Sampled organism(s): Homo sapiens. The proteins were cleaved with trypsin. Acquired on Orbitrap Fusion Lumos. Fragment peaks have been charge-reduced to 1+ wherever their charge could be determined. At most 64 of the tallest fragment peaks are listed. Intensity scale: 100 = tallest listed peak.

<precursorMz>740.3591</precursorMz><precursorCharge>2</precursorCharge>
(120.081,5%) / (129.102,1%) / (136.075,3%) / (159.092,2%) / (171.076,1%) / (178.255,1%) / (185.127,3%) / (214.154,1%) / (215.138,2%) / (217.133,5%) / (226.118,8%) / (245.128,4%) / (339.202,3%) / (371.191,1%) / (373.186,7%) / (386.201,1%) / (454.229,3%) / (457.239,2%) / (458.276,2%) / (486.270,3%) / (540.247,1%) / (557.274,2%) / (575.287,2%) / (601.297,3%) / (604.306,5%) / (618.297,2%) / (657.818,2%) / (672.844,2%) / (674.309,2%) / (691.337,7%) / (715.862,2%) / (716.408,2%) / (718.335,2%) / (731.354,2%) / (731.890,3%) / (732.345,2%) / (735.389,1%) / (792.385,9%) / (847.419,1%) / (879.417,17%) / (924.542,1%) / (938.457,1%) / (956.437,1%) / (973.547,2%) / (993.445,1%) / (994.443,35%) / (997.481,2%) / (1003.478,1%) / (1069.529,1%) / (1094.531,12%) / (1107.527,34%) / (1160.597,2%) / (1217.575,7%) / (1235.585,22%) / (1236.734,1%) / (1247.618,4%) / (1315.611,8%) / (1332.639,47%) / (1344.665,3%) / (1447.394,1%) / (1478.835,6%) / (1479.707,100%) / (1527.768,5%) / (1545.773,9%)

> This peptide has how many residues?
Its length is 13 residues.

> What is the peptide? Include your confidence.
FPQLDSTSFANSR[Label:13C(6)15N(4)] - firm, 99%

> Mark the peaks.
120.08  immonium F
185.13  y1+
217.13  a2+
226.12  internal-PQ
245.13  b2+
339.20  internal-PQL
373.19  b3+
386.20  y3+
454.23  internal-PQLD
457.24  y4+
458.28  a4+
486.27  b4+
601.30  b5+
604.31  y5+
618.30  y11++
657.82  y12-H2O++
674.31  y6-NH3+
691.34  y6+
731.35  precursor-H2O++
792.39  y7+
879.42  y8+
994.44  y9+
1107.53  y10+
1217.58  y11-H2O+
1235.59  y11+
1315.61  y12-NH3+
1332.64  y12+
1479.71  precursor+

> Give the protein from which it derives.
Fatty acid synthase (FASN, P49327), residues 1712 to 1724.

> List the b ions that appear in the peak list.
b2, b3, b4 and b5.